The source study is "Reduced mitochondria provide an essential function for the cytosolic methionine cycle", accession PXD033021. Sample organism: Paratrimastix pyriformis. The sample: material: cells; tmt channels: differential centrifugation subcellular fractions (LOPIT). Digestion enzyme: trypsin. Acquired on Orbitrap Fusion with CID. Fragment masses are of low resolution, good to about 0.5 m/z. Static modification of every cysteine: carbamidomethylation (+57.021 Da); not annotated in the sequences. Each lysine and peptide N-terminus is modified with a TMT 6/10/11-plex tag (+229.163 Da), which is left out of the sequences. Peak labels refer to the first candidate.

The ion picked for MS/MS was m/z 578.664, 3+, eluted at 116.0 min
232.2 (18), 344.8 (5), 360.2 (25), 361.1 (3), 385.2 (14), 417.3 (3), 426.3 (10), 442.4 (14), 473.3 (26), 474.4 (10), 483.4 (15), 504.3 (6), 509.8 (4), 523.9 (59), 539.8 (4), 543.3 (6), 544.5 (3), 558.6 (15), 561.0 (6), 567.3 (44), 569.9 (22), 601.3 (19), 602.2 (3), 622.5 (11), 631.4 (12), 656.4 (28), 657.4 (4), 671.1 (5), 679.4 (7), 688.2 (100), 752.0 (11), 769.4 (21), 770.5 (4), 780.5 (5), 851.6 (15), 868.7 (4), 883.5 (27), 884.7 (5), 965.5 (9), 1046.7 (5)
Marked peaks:
232.2 y2+
360.2 y3+
473.3 y4+
601.3 y5+
344.8 y6++
426.3 y7++
965.5 y8+
483.4 y8++
539.8 y9++
543.3 b3+
656.4 b4+
769.4 b5+
385.2 b5++
883.5 b6+
442.4 b6++
1046.7 b7+
523.9 b7++
567.3 b8++
631.4 b9++
752.0 b11++
780.5 b12++
417.3 y7-H2O++
558.6 b8-H2O++
622.5 b9-H2O++
688.2 b10++ or y6+
361.1 y3+ M+1
474.4 y4+ M+1
602.2 y5+ M+1
657.4 b4+ M+1
770.5 b5+ M+1
884.7 b6+ M+1
First choice: ALELLNYSQIQGR [almost certain]
Mods: only the fixed ones | Calculated monoisotopic mass: 1732.9675 Da | Protein: Polyadenylate-binding protein (PAPYR_3454, A0ABQ8UML7) | Residues: 594-606 | Organism: Paratrimastix pyriformis